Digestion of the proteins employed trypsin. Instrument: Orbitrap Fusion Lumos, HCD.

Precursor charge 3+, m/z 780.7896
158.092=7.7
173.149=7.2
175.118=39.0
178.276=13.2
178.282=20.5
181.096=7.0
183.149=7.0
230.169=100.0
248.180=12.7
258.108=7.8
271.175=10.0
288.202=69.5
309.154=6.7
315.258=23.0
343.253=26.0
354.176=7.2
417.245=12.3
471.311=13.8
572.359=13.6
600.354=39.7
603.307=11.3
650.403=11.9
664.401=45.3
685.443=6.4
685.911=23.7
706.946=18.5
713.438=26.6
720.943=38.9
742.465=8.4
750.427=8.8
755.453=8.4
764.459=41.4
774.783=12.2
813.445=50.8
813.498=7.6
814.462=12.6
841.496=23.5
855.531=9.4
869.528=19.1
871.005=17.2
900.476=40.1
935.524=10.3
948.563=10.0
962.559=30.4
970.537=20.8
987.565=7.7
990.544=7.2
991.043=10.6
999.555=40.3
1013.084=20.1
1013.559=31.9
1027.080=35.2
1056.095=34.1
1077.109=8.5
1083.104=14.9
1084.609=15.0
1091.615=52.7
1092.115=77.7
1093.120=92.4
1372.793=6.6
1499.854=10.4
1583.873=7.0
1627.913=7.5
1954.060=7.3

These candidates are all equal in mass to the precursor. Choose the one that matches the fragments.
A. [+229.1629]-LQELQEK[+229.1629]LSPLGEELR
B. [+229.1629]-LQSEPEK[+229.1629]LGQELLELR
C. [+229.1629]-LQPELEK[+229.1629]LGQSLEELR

Choose A, [+229.1629]-LQELQEK[+229.1629]LSPLGEELR. Matched fragment ions of the b and y series: 27 for A, 9 for B and 10 for C.

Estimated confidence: confident
Annotated peaks: 158.092 y1-17 | 175.118 y1 | 230.169 intact tag | 258.108 int(QE) | 271.175 y2-17 | 288.202 y2 | 315.258 a1 | 343.253 b1 | 417.245 y3 | 471.311 b2 | 572.359 a3 | 600.354 b3 | 603.307 y5 | 664.401 b7^2+ | 685.443 a4 | 685.911 y10^2+ | 713.438 b4 | 720.943 b8^2+ | 750.427 y11^2+ | 755.453 b9-18^2+ | 764.459 b9^2+ | 774.783 prec-18^3+ | 813.445 y7 | 813.498 a5 | 814.462 y12^2+ | 841.496 b5 | 869.528 b11^2+ | 871.005 y13^2+ | 900.476 y8 | 935.524 y14^2+ | 962.559 b13^2+ | 970.537 b6 | 990.544 y15-18^2+ | 991.043 y15-17^2+ | 999.555 y15^2+ | 1013.559 y9 | 1027.080 b14^2+ | 1499.854 y11 | 1627.913 y12